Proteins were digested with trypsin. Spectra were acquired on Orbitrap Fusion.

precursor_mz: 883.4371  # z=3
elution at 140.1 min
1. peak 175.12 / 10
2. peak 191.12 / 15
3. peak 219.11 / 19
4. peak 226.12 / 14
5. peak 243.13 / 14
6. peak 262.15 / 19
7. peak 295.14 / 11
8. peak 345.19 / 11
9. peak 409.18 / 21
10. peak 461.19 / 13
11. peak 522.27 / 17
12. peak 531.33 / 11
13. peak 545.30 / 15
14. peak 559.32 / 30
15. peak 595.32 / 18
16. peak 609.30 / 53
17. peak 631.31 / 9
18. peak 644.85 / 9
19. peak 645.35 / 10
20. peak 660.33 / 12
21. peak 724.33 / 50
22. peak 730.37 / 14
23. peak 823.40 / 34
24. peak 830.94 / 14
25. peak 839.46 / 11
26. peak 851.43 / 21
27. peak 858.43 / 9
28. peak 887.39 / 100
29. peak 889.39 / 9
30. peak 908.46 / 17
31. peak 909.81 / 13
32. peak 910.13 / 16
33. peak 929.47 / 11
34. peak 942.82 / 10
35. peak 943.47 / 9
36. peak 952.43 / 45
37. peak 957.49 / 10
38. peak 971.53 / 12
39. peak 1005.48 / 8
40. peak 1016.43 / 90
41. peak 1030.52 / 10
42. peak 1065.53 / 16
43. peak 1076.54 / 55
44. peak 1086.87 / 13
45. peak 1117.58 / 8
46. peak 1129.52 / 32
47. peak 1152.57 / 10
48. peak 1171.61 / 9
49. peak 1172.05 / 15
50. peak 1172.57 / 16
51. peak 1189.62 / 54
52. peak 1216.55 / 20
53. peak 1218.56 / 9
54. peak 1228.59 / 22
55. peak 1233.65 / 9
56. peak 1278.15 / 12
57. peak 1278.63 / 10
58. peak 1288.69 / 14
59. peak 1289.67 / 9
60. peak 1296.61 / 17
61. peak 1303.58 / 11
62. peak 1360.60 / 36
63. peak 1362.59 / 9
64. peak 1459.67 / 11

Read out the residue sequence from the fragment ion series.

From precursor m/z 883.4371 and charge 3+, the neutral mass comes to 2647.289 Da.

y series read C-terminus first; origin at water plus a proton (19.018):
y1 175.12: +156.10 = R
y2 262.15: +87.03 = S
y3 409.18: +147.03 = M(+15.99)
y4 522.27: +113.09 = L/I
y5 609.30: +87.03 = S
y6 724.33: +115.03 = D
y7 887.39: +163.06 = Y
y8 1016.43: +129.04 = E
y9 1129.52: +113.09 = L/I
y10 1216.55: +87.03 = S
y11 1303.58: +87.03 = S
y12 1360.60: +57.02 = G
y13 1459.67: +99.07 = V
From the last y ion to the intact peptide (MH+): 1188.63 = an unread stretch

The b-ion series, read from the N-terminus, with a start of 1.007 (one proton):
b2 219.11: +218.10 = possibly A + F (order not shown)
b 559.32: +340.21 = an unread stretch
b 851.43: +292.11 = possibly E + Y (order not shown)
b 908.46: +57.03 = G
b 1076.54: +168.08 = possibly A + P (order not shown)
b 1189.62: +113.08 = L/I
b 1288.69: +99.07 = V

Result: [218.10][340.21][292.11]G[168.08]LVGSSLEYDSLM[Oxidation]SR, incomplete where a mass is shown. Read L as L or I.

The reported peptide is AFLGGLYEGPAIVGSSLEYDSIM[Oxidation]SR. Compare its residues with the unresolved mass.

218.10 Da is AF, whose residues add up to 218.106.
340.21 Da is LGGL, whose residues add up to 340.211.
292.11 Da is YE, whose residues add up to 292.106.
168.08 Da is PA, whose residues add up to 168.090.
Calculated mass 2647.284 Da; observed 2647.289 Da.

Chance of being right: 99%
Assignments: y7 887.39 | y8 1016.43 | b11 1076.54 | b12 1189.62 | y5 609.30 | y6 724.33 | y8-CH4SO 952.43 | y12 1360.60 | y7-CH4SO 823.40 | y9 1129.52 | b6 559.32 | b8 851.43 | y3 409.18 | y10 1216.55 | y2 262.15 | b2 219.11 | b9 908.46 | y12-CH4SO 1296.61 | y4 522.27 | y5-CH4SO 545.30 | a2 191.12 | LE internal 243.13 | GPA internal 226.12 | b13 1288.69 | y6-CH4SO 660.33 | a6 531.33 | y3-CH4SO 345.19 | y13 1459.67 | y11 1303.58 | y1 175.12 | b12-H2O 1171.61